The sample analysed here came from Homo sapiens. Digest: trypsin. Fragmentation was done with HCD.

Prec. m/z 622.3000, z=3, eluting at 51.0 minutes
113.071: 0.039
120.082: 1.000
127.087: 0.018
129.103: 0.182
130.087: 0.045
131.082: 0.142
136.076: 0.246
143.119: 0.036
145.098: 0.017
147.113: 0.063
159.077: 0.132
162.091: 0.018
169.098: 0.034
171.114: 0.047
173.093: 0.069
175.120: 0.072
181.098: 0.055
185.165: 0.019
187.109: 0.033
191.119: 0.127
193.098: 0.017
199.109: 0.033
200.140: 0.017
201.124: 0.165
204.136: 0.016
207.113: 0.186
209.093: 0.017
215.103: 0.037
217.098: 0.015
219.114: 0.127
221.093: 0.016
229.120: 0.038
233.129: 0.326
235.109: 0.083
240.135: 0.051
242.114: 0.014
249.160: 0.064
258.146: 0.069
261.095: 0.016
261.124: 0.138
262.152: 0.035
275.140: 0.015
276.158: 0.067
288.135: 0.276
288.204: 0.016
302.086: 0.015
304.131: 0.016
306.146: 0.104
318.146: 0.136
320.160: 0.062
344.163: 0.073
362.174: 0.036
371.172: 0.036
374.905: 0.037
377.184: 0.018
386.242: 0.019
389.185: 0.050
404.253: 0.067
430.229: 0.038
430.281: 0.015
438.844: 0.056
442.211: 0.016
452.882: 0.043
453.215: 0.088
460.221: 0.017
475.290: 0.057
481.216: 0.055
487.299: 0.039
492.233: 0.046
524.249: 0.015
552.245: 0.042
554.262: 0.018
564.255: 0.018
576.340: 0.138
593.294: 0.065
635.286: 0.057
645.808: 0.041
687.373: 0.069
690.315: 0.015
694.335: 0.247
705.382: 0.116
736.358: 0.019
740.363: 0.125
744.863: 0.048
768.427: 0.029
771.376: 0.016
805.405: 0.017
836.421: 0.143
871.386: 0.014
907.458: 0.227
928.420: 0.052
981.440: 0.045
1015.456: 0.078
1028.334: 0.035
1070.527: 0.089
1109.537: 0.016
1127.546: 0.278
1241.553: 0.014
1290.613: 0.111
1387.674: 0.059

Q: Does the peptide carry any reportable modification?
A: Yes. Reportable: deamidation on Q16.

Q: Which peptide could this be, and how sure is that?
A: ASFATPYGYAMETAKQ[+0.9840]K, confident

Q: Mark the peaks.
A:
120.082,imm. F
233.129,internal PY-28
1127.546,y10
288.135,b3-18
694.335,y12^2
136.076,imm. Y
907.458,y8
207.113,internal SF-28
129.103,y1-18
836.421,y7
131.082,a2
261.124,internal PY
576.340,y5
318.146,internal PYG
159.077,b2
191.119,internal FA-28
219.114,internal FA
705.382,y6
1290.613,y11
306.146,b3
1070.527,y9
235.109,internal SF
344.163,internal TPY-18
258.146,y2-18
173.093,internal AT
687.373,y6-18
276.158,y2
404.253,y3
147.113,y1
320.160,internal FAT
1387.674,y12
475.290,y4
181.098,internal TP-18
744.863,y13^2
171.114,internal TP-28
130.087,y1-17
552.245,internal PYGYA
645.808,y11^2
430.229,internal ETAK
362.174,internal TPY
199.109,internal TP
386.242,y3-18
377.184,b4
200.140,internal AK
193.098,internal YG-28
460.221,b5-18
145.098,internal AT-28
1109.537,y10-18
221.093,internal YG
771.376,y14-18^2
217.098,internal SF-18

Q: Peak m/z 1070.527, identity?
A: At m/z 1070.527: y9, corresponding to the last 9 residues (YAMETAKQK), charge 1+.